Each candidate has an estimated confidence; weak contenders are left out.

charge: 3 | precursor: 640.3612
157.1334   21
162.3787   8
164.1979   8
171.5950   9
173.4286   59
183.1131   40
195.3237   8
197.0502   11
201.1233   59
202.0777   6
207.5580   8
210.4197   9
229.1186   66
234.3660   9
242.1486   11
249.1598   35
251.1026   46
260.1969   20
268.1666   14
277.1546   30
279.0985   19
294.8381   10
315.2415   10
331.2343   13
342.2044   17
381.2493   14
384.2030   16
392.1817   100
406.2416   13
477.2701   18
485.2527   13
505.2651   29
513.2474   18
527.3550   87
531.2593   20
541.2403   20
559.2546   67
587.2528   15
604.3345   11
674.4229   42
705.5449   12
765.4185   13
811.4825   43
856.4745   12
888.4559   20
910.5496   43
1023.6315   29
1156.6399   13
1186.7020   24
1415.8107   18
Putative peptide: LDYLDLYLVHFPVAIK, 0.99
Modified residues: none
Error: +0.7 ppm
Share of listed intensity explained: 62%
Bond coverage: 11 of 15
Labelled peaks: {"260.1969": "y2", "331.2343": "y3", "527.3550": "y5", "674.4229": "y6", "811.4825": "y7", "406.2416": "y7++", "910.5496": "y8", "1023.6315": "y9", "1186.7020": "y10", "229.1186": "b2", "392.1817": "b3", "505.2651": "b4", "201.1233": "a2", "477.2701": "a4", "249.1598": "internal YL-CO", "251.1026": "internal DY-CO", "268.1666": "internal PVA", "277.1546": "internal YL", "279.0985": "internal DY", "342.2044": "internal LDL", "381.2493": "internal PVAI", "384.2030": "internal VHF"}

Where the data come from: Enzyme used for proteolysis: trypsin. Instrument: Orbitrap Fusion, HCD.